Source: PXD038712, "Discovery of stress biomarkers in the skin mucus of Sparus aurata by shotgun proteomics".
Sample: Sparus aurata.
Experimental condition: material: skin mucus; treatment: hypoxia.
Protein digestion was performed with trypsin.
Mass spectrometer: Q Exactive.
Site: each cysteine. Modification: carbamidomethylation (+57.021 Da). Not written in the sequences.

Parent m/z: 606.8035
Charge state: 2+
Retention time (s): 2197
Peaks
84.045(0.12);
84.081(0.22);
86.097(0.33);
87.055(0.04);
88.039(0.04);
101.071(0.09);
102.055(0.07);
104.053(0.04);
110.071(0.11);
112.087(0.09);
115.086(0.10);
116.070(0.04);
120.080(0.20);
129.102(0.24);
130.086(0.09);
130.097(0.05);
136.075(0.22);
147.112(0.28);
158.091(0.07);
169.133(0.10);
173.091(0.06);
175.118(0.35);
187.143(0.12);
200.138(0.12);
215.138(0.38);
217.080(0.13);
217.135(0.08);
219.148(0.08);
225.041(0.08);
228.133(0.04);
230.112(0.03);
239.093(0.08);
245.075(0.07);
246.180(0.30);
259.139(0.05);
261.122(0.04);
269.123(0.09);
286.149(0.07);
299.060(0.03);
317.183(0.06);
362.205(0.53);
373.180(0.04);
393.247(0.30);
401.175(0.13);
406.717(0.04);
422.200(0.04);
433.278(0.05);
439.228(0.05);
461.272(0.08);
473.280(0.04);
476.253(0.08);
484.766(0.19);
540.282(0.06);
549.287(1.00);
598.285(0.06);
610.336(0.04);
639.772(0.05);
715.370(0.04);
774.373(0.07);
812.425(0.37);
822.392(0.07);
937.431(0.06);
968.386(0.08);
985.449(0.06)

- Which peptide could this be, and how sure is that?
  DERPYIYTR, probability 0.99

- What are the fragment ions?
  imm. E-18 = 84.045; imm. L/I = 86.097; a1 = 88.039; imm. E = 102.055; imm. R-17 = 112.087; imm. Y = 136.075; y1-17 = 158.091; y1 = 175.118; a2 = 217.080; b2 = 245.075; y2-17 = 259.139; int(PY) = 261.122; int(ER) = 286.149; a3 = 373.180; b3 = 401.175; y6^2 = 406.717; y3-17 = 422.200; y3 = 439.228; y7-17^2 = 476.253; y7^2 = 484.766; y8-18^2 = 540.282; y8^2 = 549.287; precursor-17^2 = 598.285; y5 = 715.370; b6 = 774.373; y6 = 812.425; b7 = 937.431

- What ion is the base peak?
  m/z 549.287 is y8^2: the last 8 residues (ERPYIYTR), charge 2+.

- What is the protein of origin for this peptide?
  Deoxyribodipyrimidine photo-lyase (cpdp, A0A671ULS9), residues 420 to 428.